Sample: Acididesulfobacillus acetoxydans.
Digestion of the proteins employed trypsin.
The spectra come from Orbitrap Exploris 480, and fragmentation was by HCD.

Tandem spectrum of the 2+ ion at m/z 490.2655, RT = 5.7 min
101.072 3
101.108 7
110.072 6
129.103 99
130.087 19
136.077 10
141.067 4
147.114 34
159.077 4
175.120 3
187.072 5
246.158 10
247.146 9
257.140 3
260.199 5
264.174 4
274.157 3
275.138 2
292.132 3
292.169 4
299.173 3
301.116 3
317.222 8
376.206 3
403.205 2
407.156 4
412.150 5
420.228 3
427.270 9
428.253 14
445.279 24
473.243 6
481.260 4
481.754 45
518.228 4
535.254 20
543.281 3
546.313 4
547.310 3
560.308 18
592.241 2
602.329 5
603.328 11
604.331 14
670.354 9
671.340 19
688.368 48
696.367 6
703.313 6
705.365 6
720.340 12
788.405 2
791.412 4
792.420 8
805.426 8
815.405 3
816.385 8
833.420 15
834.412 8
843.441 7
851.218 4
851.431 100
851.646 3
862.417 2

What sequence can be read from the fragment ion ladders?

Precursor: m/z 490.2655; charge: 2+; neutral mass: 978.516 Da.

y series, reading in from the C-terminus, initial value water plus a proton (19.018):
y1 147.114: +128.096 = K
y2 260.199: +113.085 = L/I
y3 317.222: +57.023 = G
y4 445.279: +128.057 = Q
y5 560.308: +115.029 = D
y6 688.368: +128.060 = Q
y7 851.431: +163.063 = Y
Beyond the last y ion, up to the whole peptide (MH+): 128.09 = K

b ions, from the N-terminus, starting at a proton (1.007):
b2 292.169: +291.162 = maybe K + Y; order not shown
b3 420.228: +128.059 = Q
b4 535.254: +115.026 = D
b6 720.340: +185.086 = maybe A + N, or G + Q; order not shown
b7 833.420: +113.080 = L/I
MH+ minus water minus the last b ion: 128.09 = K

With a calculated mass of 978.513 Da, KYQDQGLK is the matched peptide. The steps do not tell L from I, so the letters chosen there are not shown by the ladders.

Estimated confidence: 99%
Matched peaks: y1 = 147.114 | y2 = 260.199 | y3 = 317.222 | y4 = 445.279 | y5 = 560.308 | y6 = 688.368 | y7 = 851.431 | b2 = 292.169 | b3 = 420.228 | b4 = 535.254 | b6 = 720.340 | b7 = 833.420 | y1-H2O = 129.103 | y1-NH3 = 130.087 | y4-H2O = 427.270 | y4-NH3 = 428.253 | y5-NH3 = 543.281 | y6-H2O = 670.354 | y6-NH3 = 671.340 | y7-NH3 = 834.412 | b2-H2O = 274.157 | b2-NH3 = 275.138 | b3-NH3 = 403.205 | b4-NH3 = 518.228 | b6-NH3 = 703.313 | b7-H2O = 815.405 | a1 = 101.108 | a2 = 264.174 | a7 = 805.426 | precursor-H2O 2+ = 481.260 | precursor-NH3 2+ = 481.754 | int(YQ) = 292.132 | int(QGL) = 299.173 | int(DQG) = 301.116 | int(YQD) = 407.156 | imm(Q) = 101.072 | imm(Y) = 136.077